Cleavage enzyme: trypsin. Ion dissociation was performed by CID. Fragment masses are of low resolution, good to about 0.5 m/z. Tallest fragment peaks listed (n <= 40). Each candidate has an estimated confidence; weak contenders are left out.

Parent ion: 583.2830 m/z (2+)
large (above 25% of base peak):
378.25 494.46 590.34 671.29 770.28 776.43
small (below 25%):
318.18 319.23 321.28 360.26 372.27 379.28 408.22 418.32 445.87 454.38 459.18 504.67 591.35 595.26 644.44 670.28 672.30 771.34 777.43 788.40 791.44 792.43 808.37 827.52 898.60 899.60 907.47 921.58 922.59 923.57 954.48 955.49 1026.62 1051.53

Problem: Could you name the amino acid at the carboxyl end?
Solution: Lysine, K.

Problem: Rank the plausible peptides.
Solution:
* EEMWLVGSSK, probability 0.99

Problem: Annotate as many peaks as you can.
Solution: 321.28 [y3], 378.25 [y4], 590.34 [y6], 776.43 [y7], 907.47 [y8], 454.38 [y8^2+], 788.40 [b6], 360.26 [y4-18], 459.18 [y5-18], 372.27 [b3-18], 671.29 [b5-18], 770.28 [b6-18], 827.52 [b7-18], 379.28 [y4 M+1], 591.35 [y6 M+1], 672.30 [b5-18 M+1], 771.34 [b6-18 M+1], 777.43 [y7 M+1]

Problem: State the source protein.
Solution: LysR family transcriptional regulator (AZI85_03725, A0A150WKV9, Bdellovibrio bacteriovorus), residues 169 to 178; the same sequence is also encoded elsewhere (other genes: 2).

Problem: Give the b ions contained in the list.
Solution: b6.